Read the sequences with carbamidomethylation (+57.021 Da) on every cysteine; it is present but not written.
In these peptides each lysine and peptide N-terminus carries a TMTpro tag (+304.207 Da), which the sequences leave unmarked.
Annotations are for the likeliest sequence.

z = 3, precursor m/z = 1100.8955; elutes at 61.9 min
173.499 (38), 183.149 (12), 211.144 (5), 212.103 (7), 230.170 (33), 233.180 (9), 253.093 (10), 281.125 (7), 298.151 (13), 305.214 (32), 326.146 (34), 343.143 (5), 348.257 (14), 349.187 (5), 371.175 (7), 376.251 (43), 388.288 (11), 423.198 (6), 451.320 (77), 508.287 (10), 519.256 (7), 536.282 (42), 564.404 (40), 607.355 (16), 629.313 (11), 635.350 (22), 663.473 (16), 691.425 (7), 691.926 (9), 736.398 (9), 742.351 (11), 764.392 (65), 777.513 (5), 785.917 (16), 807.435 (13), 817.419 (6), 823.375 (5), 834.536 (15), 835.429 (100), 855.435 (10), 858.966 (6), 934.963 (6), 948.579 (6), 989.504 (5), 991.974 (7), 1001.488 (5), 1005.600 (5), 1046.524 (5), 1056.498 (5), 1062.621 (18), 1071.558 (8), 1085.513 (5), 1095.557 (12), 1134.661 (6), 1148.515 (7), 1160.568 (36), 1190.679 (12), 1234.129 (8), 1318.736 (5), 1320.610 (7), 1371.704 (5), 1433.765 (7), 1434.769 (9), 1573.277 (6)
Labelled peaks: y1 +K at 451.32, y2 +L at 564.40, y3 +V at 663.47, y4 +N at 777.51, y5 +G at 834.54, y6 +N at 948.58, y7 +G at 1005.60, y8 +G at 1062.62, y10 +GA at 1190.68, y11 +Q at 1318.74, y12 +D at 1433.77, y13++ +H at 785.92, b1 +A at 376.25, b2 +C at 536.28, b3 +V at 635.35, b4 +E at 764.39, b5 +A at 835.43, b7 +PG at 989.50, b8 +G at 1046.52, b9 +N at 1160.57, b16++ at 991.97, b5-H2O at 817.42, a1 at 348.26, a2 at 508.29, a3 at 607.36, a4 at 736.40, a5 at 807.44, PI-CO internal at 183.15, PI internal at 211.14, NP internal at 212.10, HD internal at 253.09, PGGN internal at 326.15, PIC internal at 371.18, PGGNP internal at 423.20, intact tag at 305.21, y12 isotope at 1434.77
Best candidate: ACVEAPGGNPICSLHDQGAGGNGNVLK
Probability: 99%
Runners-up: nothing close
Modifications: only the fixed ones
From protein: Phosphoribosylformylglycinamidine synthase (Pfas, D4AB17)
Species: Rattus norvegicus
Measured neutral mass: 3299.665 Da
Residues the ladder does not order: P6-G7, P10-L14, G18-A19

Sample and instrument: The biological source of the sample is Rattus norvegicus. Experimental condition: material: whole brain. Proteins were digested with trypsin. How were the spectra acquired? On Orbitrap Fusion, using HCD.